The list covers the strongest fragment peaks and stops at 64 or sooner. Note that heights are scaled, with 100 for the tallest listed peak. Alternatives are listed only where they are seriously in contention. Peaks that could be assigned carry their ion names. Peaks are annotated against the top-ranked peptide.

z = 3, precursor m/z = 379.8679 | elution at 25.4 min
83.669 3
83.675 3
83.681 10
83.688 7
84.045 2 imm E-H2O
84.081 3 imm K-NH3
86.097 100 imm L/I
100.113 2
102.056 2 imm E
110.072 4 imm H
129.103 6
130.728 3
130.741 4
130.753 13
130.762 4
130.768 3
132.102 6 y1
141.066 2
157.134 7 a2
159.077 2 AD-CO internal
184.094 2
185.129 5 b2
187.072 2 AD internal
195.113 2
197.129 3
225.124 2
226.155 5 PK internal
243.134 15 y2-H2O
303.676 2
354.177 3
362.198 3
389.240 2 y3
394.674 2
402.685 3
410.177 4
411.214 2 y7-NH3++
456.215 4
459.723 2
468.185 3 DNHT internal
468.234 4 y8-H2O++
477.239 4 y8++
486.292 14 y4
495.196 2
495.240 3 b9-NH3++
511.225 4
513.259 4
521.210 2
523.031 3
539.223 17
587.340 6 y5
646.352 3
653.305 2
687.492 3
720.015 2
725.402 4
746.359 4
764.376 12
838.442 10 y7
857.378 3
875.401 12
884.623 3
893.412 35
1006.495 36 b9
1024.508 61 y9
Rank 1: IADNHTPKEL
Certainty: 99%
Modifications: none
Calculated monoisotopic mass: 1136.5826 Da
Error: -0.6 ppm
Share of listed intensity explained: 59%
Bonds covered: 7 of 9
Neutral mass: 1136.582 Da

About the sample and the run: Biological source: Homo sapiens. Recorded for this sample: strain: hiPSC22; material: cells; treatment: interferon gamma; dose: 40 ng/mL; time: 72 hours; extract: MHC class I immunoprecipitation (W6/32). No protease was used to prepare these peptides. Acquisition was done on Q Exactive HF.